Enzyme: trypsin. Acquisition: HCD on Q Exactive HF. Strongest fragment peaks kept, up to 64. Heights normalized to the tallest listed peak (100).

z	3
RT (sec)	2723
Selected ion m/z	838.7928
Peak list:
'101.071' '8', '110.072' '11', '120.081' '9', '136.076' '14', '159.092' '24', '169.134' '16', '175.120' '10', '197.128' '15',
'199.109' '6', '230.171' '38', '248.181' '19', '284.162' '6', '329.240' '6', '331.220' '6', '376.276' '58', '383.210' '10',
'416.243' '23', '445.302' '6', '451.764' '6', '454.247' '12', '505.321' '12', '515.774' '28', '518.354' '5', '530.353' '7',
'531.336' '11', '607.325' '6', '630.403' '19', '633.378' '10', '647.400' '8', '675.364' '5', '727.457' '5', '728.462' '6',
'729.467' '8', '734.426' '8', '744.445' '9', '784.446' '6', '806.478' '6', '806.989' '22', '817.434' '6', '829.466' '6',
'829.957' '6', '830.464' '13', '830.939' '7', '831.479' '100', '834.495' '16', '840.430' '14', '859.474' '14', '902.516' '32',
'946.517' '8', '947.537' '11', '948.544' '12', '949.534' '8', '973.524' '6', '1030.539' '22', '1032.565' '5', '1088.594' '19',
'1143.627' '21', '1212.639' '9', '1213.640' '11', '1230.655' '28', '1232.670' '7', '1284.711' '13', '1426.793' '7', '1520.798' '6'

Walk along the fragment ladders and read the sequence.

A neutral mass of 2513.357 Da follows from the precursor at m/z 838.7928 with charge 3+.

Series: y; read from: C-terminus; start: water plus a proton (19.018):
y1 376.276: +357.258 = K(+229.16)
y2 505.321: +129.045 = E
y3 633.378: +128.057 = Q
y4 734.426: +101.048 = T
y5 831.479: +97.053 = P
y6 902.516: +71.037 = A
y7 1088.594: +186.078 = W
y9 1284.711: +196.117 = maybe P + V; order not shown
Gap from the last y ion to MH+: 1229.65 = a stretch of undetermined residues

b ions, from the N-terminus, starting at a proton (1.007):
b1 331.220: +330.213 = T with the terminal +229.16
b3 531.336: +200.116 = maybe L/I + S, or T + V; order not shown
b4 630.403: +99.067 = V
b5 744.445: +114.042 = N
b6 859.474: +115.029 = D
b7 973.524: +114.050 = N
b8 1030.539: +57.015 = G
b9 1143.627: +113.088 = L/I
b10 1230.655: +87.028 = S

Together the steps give [+229.1629]-T[200.116 Da]VNDNGLS[196.117 Da]WAPTQEK[+229.1629], with each open stretch written as its mass. Each L may be isoleucine.

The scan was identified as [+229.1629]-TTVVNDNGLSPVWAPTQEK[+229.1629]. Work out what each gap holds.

Gap 200.116 -> TV (200.116)
Gap 196.117 -> PV (196.121)
The whole peptide comes to 2513.353 Da, against 2513.357 measured.

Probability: 0.99
Ion assignments: Imm-Q (101.07); Imm-W (159.09); internal PV-CO (169.13); internal PV (197.13); internal PT (199.11); intact tag (230.17); internal SPV (284.16); b1 (331.22); y1 (376.28); internal PVW (383.21); y5++ (416.24); y6++ (451.76); internal PVWA (454.25); y2 (505.32); b3 (531.34); b4 (630.40); y3 (633.38); y4 (734.43); b5 (744.45); y5 (831.48); b6 (859.47); y6 (902.52); b7 (973.52); b8 (1030.54); y7 (1088.59); b9 (1143.63); b10-H2O (1212.64); b10-NH3 (1213.64); b10 (1230.66); y9 (1284.71)